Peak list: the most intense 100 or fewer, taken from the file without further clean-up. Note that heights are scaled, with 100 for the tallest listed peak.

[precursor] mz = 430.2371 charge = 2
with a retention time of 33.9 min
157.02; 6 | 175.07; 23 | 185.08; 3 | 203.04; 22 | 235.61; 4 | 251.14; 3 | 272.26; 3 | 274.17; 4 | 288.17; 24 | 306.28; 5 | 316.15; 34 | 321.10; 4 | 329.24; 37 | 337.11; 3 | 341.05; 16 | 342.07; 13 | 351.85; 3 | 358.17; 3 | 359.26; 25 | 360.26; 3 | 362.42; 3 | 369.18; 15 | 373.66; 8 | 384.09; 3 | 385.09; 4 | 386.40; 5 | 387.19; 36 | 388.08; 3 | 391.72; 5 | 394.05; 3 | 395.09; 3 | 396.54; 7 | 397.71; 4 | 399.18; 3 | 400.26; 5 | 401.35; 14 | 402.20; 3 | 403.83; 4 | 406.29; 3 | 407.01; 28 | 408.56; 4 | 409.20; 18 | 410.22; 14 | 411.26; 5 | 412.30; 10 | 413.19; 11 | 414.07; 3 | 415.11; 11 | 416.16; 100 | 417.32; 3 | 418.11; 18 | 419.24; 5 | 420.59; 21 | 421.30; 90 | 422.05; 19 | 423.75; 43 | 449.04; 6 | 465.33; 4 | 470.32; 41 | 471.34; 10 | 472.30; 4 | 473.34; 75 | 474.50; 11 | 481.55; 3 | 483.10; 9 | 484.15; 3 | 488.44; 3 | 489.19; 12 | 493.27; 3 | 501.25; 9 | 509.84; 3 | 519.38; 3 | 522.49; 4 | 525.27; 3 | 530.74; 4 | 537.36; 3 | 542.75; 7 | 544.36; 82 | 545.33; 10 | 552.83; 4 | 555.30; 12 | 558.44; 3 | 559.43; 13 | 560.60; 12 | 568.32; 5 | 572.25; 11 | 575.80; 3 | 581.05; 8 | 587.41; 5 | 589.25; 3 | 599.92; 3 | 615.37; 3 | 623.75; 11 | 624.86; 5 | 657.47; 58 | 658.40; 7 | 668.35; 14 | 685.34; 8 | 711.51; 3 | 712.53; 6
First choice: SDLANAIR
How sure: 0.99
Calculated monoisotopic mass: 858.4559 Da | Error: +4.3 ppm | Matched intensity: 48% | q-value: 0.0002 | Species: Acidithiobacillus caldus | Order not fixed by the main ion series: S1-D2
Labelled peaks:
| m/z | ion |
|---|---|
| 175.07 | a(2) or y(1) |
| 185.08 | b(2)-H2O |
| 203.04 | b(2) |
| 288.17 | y(2) or a(3) |
| 316.15 | b(3) |
| 329.24 | y(6)++ |
| 359.26 | y(3) |
| 360.26 | y(3) M+1 |
| 369.18 | b(4)-H2O |
| 387.19 | b(4) |
| 388.08 | b(4) M+1 |
| 421.30 | p-H2O++ |
| 473.34 | y(4) |
| 474.50 | y(4) M+1 |
| 501.25 | b(5) |
| 544.36 | y(5) |
| 545.33 | y(5) M+1 |
| 555.30 | b(6)-NH3 |
| 572.25 | b(6) |
| 657.47 | y(6) |
| 658.40 | y(6) M+1 |
| 668.35 | b(7)-NH3 |
| 685.34 | b(7) |

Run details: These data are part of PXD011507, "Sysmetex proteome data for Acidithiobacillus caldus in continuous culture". The sample is from Acidithiobacillus caldus. Recorded for this sample: strain: DSM 8584; genome: GCF_000175575.2; setting: axenic continuous culture, 38 °C; medium: Mackintosh basal salt medium with 5 mM potassium tetrathionate, pH 2.0. Peptides were generated by digestion with trypsin. MS/MS on LTQ Orbitrap Elite, fragmentation by CID. Low-resolution MS/MS; allow 0.5 m/z on fragment masses.